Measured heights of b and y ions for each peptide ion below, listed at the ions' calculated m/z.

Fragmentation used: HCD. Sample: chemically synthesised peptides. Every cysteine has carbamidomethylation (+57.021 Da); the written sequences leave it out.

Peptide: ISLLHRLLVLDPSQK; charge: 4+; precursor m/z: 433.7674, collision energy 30
147.113 13 y1
201.123 19 b2
230.132 53 y4^2
275.171 10 y2
287.645 1 y5^2
314.207 4 b3
316.211 3 b8^3
344.187 4 y6^2
360.729 18 b6^2
362.203 35 y3
417.271 55 b7^2
459.256 100 y4
473.813 58 b8^2
523.348 49 b9^2
574.283 12 y5
579.890 5 b10^2
637.403 10 b11^2
653.385 4 y11^2
687.367 3 y6
709.928 5 y12^2
720.452 9 b6
833.536 10 b7
946.620 8 b8
1045.688 6 b9

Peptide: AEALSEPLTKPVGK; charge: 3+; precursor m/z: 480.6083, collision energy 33
147.113 3 y1
201.087 87 b2
204.134 13 y2
264.679 1 y5^2
272.124 23 b3
303.203 2 y3
371.745 2 y7^2
385.208 1 b4
400.255 34 y4
420.271 100 y8^2
484.792 3 y9^2
528.308 18 y10^2
584.850 13 y11^2
620.369 18 y12^2
629.398 26 y6
684.890 1 y13^2
742.482 11 y7
839.535 80 y8
968.578 4 y9
1055.609 16 y10

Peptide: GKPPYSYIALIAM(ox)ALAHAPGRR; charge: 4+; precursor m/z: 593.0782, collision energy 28
130.085 8 y3^3
175.119 17 y1
186.124 26 b2
389.545 11 y11^3
397.198 6 b7^2
427.240 13 y12^3
439.259 16 y8^2
464.935 6 y13^3
474.778 10 y9^2
543.293 7 b5
548.296 27 y10^2
583.814 100 y11^2
640.356 61 y12^2
696.379 7 y19^3
696.898 41 y13^2
728.730 70 y20^3
732.417 58 y14^2
793.388 23 b7
870.491 8 y16^2
906.472 13 b8
914.007 7 y17^2
977.509 18 b9
1090.593 12 b10

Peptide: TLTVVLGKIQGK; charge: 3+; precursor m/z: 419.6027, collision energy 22
147.113 1 y1
204.134 1 y2
215.139 14 b2
223.142 1 y4^2
287.190 1 y5^2
315.700 1 y6^2
316.187 1 b3
332.193 1 y3
372.242 2 y7^2
415.255 1 b4
421.777 12 y8^2
445.277 1 y4
471.311 6 y9^2
514.324 1 b5
521.835 100 y10^2
555.848 1 b11^2
578.377 8 y11^2
630.393 7 y6
743.477 6 y7
842.546 6 y8
941.614 1 y9

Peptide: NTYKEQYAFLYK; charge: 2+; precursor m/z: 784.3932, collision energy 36
147.113 90 y1
216.098 53 b2
310.176 100 y2
423.260 29 y3
570.329 29 y4
641.366 12 y5
804.429 12 y6
932.488 15 y7
998.458 14 b8
1061.530 20 y8
1189.625 14 y9

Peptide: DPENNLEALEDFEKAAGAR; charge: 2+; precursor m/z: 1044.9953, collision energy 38
175.119 43 y1
213.087 35 b2
246.156 8 y2
303.178 18 y3
342.130 37 b3
374.215 29 y4
445.252 31 y5
456.173 19 b4
570.215 25 b5
573.347 52 y6
683.299 10 b6
702.389 12 y7
812.342 6 b7
849.458 100 y8
964.485 48 y9
1093.527 65 y10
1206.611 59 y11
1277.648 85 y12
1406.691 75 y13
1519.775 25 y14
1633.818 10 y15

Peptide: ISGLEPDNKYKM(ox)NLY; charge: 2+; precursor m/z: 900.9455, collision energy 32
182.081 4 y1
201.123 22 b2
258.145 100 b3
295.165 8 y2
371.229 25 b4
409.208 2 y3
500.271 23 b5
545.273 3 y8^2
556.244 3 y4
602.787 4 y9^2
651.313 19 y10^2
684.339 14 y5
696.845 3 b12^2
712.351 2 b7
715.835 2 y11^2
753.867 6 b13^2
800.887 2 y13^2
810.409 5 b14^2
826.394 1 b8
844.403 4 y14^2
847.402 7 y6
954.489 1 b9
975.497 2 y7
1089.540 6 y8
1117.552 4 b10
1204.567 3 y9
1245.647 5 b11
1301.620 31 y10
1430.662 3 y11
1600.768 1 y13

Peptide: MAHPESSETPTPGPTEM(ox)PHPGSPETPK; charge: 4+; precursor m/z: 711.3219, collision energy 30
147.113 1 y1
244.166 14 y2
340.144 18 b3
345.213 5 y3
406.711 7 y8^2
435.177 1 b8^2
475.241 1 y9^2
485.700 4 b9^2
507.573 11 y14^3
523.767 2 y10^2
534.227 3 b10^2
558.931 72 y16^3
566.239 3 b5
571.309 3 y5
584.751 3 b11^2
597.285 2 y11^2
624.965 1 y18^3
653.271 4 b6
661.788 1 b13^2
661.806 1 y12^2
710.314 1 b14^2
712.330 5 y13^2
715.362 1 y7
740.303 4 b7
760.856 23 y14^2
789.367 27 y15^2
812.415 20 y8
837.893 100 y16^2
869.346 21 b8
888.417 6 y17^2
936.943 6 y18^2
970.393 44 b9
1046.526 10 y10
1168.494 13 b11
1193.562 1 y11

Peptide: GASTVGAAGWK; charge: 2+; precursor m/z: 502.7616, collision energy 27
129.066 12 b2
147.113 5 y1
216.098 6 b3
317.146 3 b4
333.192 3 y2
344.692 5 y7^2
390.214 7 y3
395.216 3 y8^2
416.214 4 b5
438.732 4 y9^2
461.251 8 y4
473.235 1 b6
532.288 7 y5
589.309 100 y6
615.310 1 b8
688.378 46 y7
789.425 19 y8
876.457 24 y9

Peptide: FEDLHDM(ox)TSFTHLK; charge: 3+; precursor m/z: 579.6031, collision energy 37
147.113 100 y1
260.197 97 y2
277.118 54 b2
392.145 12 b3
397.256 65 y3
498.303 58 y4
616.790 77 y10^2
645.372 20 y5
673.332 19 y11^2
730.846 14 y12^2
732.404 43 y6
757.315 18 b6
980.487 15 y8
1095.514 20 y9